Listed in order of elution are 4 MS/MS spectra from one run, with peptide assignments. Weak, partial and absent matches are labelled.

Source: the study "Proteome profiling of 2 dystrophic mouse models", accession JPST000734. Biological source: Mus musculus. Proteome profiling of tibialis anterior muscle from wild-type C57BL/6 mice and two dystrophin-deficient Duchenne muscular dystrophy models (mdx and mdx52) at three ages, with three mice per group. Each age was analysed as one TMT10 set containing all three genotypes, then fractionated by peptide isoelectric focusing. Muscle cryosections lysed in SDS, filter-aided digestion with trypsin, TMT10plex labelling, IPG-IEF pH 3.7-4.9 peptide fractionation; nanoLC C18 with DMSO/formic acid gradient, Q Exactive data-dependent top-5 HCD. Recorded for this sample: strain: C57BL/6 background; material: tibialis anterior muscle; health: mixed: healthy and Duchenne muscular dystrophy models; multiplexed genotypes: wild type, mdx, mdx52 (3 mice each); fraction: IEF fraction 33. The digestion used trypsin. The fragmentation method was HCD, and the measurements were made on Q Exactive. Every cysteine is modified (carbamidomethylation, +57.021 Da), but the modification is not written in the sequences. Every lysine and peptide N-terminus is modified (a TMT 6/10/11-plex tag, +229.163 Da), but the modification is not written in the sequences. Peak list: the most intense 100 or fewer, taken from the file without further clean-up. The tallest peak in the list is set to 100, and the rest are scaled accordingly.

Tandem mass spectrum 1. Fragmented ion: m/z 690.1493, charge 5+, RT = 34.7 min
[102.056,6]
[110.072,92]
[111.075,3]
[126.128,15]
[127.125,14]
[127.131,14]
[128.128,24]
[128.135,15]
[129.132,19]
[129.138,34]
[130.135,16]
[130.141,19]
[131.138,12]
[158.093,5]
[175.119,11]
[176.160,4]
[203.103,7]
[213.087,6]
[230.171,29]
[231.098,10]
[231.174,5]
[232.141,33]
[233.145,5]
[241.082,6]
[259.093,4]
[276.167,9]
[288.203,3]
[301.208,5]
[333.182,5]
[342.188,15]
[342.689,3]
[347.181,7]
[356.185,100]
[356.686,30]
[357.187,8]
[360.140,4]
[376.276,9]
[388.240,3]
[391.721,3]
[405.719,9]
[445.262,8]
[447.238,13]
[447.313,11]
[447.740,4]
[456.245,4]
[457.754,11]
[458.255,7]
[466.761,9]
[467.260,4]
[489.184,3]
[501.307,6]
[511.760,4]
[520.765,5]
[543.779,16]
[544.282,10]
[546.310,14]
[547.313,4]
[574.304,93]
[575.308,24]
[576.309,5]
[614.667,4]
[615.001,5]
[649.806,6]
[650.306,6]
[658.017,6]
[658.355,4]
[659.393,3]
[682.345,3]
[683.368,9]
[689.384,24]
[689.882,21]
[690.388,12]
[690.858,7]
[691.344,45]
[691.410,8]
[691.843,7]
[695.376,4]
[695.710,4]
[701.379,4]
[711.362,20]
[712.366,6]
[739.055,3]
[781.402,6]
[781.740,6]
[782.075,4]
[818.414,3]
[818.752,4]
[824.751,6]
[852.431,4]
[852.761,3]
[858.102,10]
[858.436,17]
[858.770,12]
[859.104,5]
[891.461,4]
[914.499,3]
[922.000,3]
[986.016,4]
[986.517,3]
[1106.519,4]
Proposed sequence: no confident match
Neutral mass: 3445.710 Da

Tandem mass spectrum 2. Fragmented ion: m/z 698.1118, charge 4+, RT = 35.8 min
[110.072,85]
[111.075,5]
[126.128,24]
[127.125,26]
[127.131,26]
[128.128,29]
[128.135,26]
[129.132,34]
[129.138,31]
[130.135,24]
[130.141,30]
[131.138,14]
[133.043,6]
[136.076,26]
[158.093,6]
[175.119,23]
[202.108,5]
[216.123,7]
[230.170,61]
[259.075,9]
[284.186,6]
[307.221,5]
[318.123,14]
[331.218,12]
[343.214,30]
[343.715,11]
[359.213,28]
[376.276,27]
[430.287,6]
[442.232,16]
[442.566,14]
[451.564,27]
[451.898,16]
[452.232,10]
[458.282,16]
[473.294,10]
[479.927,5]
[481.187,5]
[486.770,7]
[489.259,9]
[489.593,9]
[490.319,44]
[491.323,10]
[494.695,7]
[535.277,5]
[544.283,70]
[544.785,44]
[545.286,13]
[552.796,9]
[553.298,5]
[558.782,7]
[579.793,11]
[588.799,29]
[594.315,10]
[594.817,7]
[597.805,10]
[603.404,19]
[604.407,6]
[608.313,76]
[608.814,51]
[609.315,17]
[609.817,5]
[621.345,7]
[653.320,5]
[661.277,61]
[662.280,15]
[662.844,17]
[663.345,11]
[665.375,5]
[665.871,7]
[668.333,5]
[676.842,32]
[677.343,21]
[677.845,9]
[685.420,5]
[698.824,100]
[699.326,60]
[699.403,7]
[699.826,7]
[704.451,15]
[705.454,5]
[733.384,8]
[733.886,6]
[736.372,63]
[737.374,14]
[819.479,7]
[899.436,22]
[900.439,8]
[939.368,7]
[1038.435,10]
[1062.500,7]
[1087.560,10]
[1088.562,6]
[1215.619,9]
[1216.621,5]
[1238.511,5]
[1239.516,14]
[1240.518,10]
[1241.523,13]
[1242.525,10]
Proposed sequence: ARLDSAEDQHLVEM[+15.9949]EDTLNK via the M+1 peak, probability 99%
Calculated mass: 2787.4115 Da
Matched intensity: 58%
Cleavages seen: 11 of 19
Neutral mass: 2788.418 Da (M+1 peak)
Marked peaks: 376.276 [y1+]; 490.319 [y2+]; 603.404 [y3+]; 704.451 [y4+]; 819.479 [y5+]; 685.420 [b4+]; 343.214 [b4++]; 486.770 [b7++]; 1087.560 [b8+]; 544.283 [b8++]; 1215.619 [b9+]; 608.313 [b9++]; 676.842 [b10++]; 451.564 [b10+++]; 733.384 [b11++]; 489.259 [b11+++]; 473.294 [y2-NH3+]; 535.277 [b8-H2O++]; 668.333 [b10-NH3++]; 110.072 [imm(H)]; 230.170 [cleaved tag]; 126.128 [tag reporter]; 127.125 [tag reporter]; 127.131 [tag reporter]; 128.128 [tag reporter]; 128.135 [tag reporter]; 129.132 [tag reporter]; 129.138 [tag reporter]; 130.135 [tag reporter]; 130.141 [tag reporter]; 131.138 [tag reporter]; 111.075 [imm(H) isotope]; 343.715 [b4++ isotope]; 451.898 [b10+++ isotope]; 452.232 [b10+++ 2nd isotope]; 489.593 [b11+++ isotope]; 491.323 [y2+ isotope]; 544.785 [b8++ isotope]; 545.286 [b8++ 2nd isotope]; 604.407 [y3+ isotope]; 608.814 [b9++ isotope]; 609.315 [b9++ 2nd isotope]; 609.817 [b9++ 3rd isotope]; 677.343 [b10++ isotope]; 677.845 [b10++ 2nd isotope]; 705.454 [y4+ isotope]; 733.886 [b11++ isotope]; 1088.562 [b8+ isotope]; 1216.621 [b9+ isotope]

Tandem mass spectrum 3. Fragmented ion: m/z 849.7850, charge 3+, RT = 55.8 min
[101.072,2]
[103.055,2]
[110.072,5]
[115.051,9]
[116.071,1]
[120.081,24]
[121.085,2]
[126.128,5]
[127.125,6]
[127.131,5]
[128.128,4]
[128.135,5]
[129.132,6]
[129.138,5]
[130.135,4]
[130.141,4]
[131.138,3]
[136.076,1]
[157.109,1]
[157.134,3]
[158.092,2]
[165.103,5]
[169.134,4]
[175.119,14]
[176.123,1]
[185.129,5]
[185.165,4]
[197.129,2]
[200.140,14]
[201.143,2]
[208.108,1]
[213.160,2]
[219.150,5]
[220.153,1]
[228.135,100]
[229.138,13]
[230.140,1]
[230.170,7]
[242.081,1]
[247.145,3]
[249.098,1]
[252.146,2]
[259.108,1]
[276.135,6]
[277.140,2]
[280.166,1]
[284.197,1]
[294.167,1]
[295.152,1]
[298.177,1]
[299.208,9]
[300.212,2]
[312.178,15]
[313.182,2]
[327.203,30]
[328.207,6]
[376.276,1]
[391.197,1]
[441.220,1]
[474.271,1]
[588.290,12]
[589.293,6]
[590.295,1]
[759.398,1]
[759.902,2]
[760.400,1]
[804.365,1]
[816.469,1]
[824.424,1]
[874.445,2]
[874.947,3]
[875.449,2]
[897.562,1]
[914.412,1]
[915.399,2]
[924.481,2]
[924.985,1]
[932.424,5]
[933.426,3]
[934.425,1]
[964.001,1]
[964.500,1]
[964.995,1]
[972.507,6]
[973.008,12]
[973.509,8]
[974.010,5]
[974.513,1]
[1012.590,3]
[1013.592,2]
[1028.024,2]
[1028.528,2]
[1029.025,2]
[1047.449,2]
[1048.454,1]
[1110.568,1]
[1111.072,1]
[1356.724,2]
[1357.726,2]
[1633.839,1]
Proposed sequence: VFQPVTELKDQTDFEHR, probability 90%
Calculated mass: 2546.3535 Da
Precursor mass error: -8.0 ppm
Matched intensity: 45%
Cleavages seen: 10 of 16
Neutral mass: 2546.333 Da
Marked peaks: 175.119 [y1+]; 312.178 [y2+]; 441.220 [y3+]; 588.290 [y4+]; 804.365 [y6+]; 932.424 [y7+]; 1047.449 [y8+]; 759.398 [y10++]; 874.445 [y12++]; 972.507 [y14++]; 157.109 [y1-H2O+]; 158.092 [y1-NH3+]; 294.167 [y2-H2O+]; 295.152 [y2-NH3+]; 914.412 [y7-H2O+]; 915.399 [y7-NH3+]; 964.001 [y14-NH3++]; 1028.024 [y15-NH3++]; 280.166 [internal PVT-H2O]; 298.177 [internal PVT]; 897.562 [internal PVTELK]; 101.072 [imm(Q)]; 110.072 [imm(H)]; 120.081 [imm(F)]; 230.170 [cleaved tag]; 126.128 [tag reporter]; 127.125 [tag reporter]; 127.131 [tag reporter]; 128.128 [tag reporter]; 128.135 [tag reporter]; 129.132 [tag reporter]; 129.138 [tag reporter]; 130.135 [tag reporter]; 130.141 [tag reporter]; 131.138 [tag reporter]; 121.085 [imm(F) isotope]; 176.123 [y1+ isotope]; 313.182 [y2+ isotope]; 589.293 [y4+ isotope]; 590.295 [y4+ 2nd isotope]; 759.902 [y10++ isotope]; 760.400 [y10++ 2nd isotope]; 874.947 [y12++ isotope]; 875.449 [y12++ 2nd isotope]; 933.426 [y7+ isotope]; 934.425 [y7+ 2nd isotope]; 964.500 [y14-NH3++ isotope]; 964.995 [y14-NH3++ 2nd isotope]; 973.008 [y14++ isotope]; 973.509 [y14++ 2nd isotope]; 974.010 [y14++ 3rd isotope]; 1028.528 [y15-NH3++ isotope]; 1029.025 [y15-NH3++ 2nd isotope]; 1048.454 [y8+ isotope]

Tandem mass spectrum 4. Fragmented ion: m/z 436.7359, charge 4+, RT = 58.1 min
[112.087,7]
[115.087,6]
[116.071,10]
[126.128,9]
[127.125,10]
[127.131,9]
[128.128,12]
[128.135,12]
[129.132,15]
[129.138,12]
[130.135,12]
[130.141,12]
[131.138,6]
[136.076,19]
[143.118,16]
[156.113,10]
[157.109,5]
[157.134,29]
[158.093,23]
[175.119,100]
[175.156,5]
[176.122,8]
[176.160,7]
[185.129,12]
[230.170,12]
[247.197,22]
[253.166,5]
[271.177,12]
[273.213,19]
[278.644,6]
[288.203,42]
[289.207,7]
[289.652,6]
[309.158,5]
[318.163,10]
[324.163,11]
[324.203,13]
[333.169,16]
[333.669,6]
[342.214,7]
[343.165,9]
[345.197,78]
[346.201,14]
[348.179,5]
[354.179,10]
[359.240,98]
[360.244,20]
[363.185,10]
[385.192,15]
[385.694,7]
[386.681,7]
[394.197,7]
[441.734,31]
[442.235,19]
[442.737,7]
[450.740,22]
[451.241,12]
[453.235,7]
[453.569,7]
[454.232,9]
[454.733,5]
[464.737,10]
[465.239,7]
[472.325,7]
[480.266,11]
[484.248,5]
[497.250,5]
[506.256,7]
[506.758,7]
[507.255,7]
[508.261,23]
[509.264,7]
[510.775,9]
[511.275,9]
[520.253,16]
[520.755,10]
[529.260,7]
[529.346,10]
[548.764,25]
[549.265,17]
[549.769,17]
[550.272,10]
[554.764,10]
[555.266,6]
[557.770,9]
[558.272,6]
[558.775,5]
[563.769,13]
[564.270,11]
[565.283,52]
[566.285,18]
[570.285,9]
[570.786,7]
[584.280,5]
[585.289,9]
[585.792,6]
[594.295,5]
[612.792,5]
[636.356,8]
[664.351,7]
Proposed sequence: DYGVLLESAGIALR, carrying a calcium ion in place of two protons (+37.947 Da) at an undetermined site, probability 90%
Neutral mass: 1742.914 Da
Marked peaks: 175.119 [y1+]; 288.203 [y2+]; 359.240 [y3+]; 472.325 [y4+]; 529.346 [y5+]; 484.248 [y9++]; 345.197 [b1+]; 508.261 [b2+]; 565.283 [b3+]; 664.351 [b4+]; 157.109 [y1-H2O+]; 158.093 [y1-NH3+]; 271.177 [y2-NH3+]; 342.214 [y3-NH3+]; 480.266 [a2+]; 636.356 [a4+]; 157.134 [internal IA-CO]; 185.129 [internal IA]; 112.087 [imm(R-NH3)]; 136.076 [imm(Y)]; 230.170 [cleaved tag]; 126.128 [tag reporter]; 127.125 [tag reporter]; 127.131 [tag reporter]; 128.128 [tag reporter]; 128.135 [tag reporter]; 129.132 [tag reporter]; 129.138 [tag reporter]; 130.135 [tag reporter]; 130.141 [tag reporter]; 131.138 [tag reporter]; 176.122 [y1+ isotope]; 289.207 [y2+ isotope]; 346.201 [b1+ isotope]; 360.244 [y3+ isotope]; 509.264 [b2+ isotope]; 566.285 [b3+ isotope]